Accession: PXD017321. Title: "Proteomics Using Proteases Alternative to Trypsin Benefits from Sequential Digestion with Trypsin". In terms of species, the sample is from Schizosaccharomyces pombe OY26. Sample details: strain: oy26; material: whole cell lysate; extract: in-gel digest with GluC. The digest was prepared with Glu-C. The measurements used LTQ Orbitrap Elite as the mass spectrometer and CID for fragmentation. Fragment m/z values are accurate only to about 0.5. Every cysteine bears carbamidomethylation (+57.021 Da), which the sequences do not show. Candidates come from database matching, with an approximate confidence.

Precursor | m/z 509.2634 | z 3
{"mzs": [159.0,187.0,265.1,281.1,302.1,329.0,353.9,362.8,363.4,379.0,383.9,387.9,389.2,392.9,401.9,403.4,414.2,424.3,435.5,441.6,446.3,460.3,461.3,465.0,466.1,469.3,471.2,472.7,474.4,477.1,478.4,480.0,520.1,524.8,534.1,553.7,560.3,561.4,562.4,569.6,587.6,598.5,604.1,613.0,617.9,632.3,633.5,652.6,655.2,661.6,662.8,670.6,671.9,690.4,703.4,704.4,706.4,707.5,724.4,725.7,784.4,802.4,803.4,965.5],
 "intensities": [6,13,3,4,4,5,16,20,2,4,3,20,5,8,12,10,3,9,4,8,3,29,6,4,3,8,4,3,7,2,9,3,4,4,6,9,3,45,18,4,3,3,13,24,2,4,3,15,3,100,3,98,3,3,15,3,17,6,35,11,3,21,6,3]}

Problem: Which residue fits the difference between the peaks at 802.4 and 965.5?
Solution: The separation is 163.1, consistent with tyrosine (Y) at residue mass 163.1.

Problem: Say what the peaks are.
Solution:
m/z 389.2: y3 +KLE
m/z 460.3: y4 +A
m/z 561.4: y5 +T
m/z 724.4: y6 +Y
m/z 362.8: y6 2+
m/z 613.0: y11 2+
m/z 670.6: y12 2+ +D
m/z 187.0: b2 +GE
m/z 302.1: b3 +D
m/z 632.3: b6 +TTK
m/z 703.4: b7 +A
m/z 802.4: b8 +V
m/z 401.9: b8 2+
m/z 965.5: b9 +Y
m/z 706.4: y6-H2O
m/z 661.6: y12-H2O 2+
m/z 784.4: b8-H2O
m/z 461.3: y4 13C
m/z 704.4: b7 13C
m/z 803.4: b8 13C

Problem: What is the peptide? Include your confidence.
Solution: GEDTTKAVYTAKLE (almost certain, 99%)

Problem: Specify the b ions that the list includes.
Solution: b2, b3, b6, b7, b8 and b9.